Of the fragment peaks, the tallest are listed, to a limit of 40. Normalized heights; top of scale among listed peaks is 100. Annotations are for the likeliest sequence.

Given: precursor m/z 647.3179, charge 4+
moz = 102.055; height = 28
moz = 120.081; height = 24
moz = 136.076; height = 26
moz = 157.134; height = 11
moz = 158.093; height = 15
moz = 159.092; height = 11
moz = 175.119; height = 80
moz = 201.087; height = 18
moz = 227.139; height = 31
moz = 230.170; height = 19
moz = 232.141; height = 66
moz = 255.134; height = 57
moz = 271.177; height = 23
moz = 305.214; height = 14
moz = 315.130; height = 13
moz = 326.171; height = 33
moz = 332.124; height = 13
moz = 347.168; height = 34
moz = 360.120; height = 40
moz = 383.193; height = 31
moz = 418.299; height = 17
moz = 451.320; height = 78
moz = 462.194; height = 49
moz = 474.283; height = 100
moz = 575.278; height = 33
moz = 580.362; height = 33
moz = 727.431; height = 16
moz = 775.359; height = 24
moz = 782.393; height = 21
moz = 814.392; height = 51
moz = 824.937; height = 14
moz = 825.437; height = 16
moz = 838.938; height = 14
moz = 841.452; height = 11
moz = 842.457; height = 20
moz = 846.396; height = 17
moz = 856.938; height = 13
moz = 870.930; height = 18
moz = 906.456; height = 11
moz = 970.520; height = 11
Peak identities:
- 102.06: immonium E
- 136.08: immonium Y
- 158.09: y1-NH3
- 175.12: y1
- 232.14: y2
- 305.21: intact tag
- 347.17: y3
- 418.30: b1
- 462.19: y4
- 575.28: y5
- 775.36: y7
- 814.39: b11²⁺
- 841.45: b4
- 846.40: y8
- 870.93: b12²⁺
- 906.46: b13²⁺
Rank 1: (tmtpro)-LYMEARPM(ox)EEGLAEAIDDGR (80%) / (tmtpro)-LYM(ox)EARPMEEGLAEAIDDGR (15%)
The fragments leave the site open.
Source protein: Elongation factor 2 (LOS1, Q9ASR1)
Observed mass: 2585.242 Da

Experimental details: Source species: Arabidopsis thaliana. The sample: material: seedlings; medium: MS solid medium. Proteins were subjected to digestion with trypsin. Mass spectrometer: Q Exactive HF. Fragmentation method: HCD.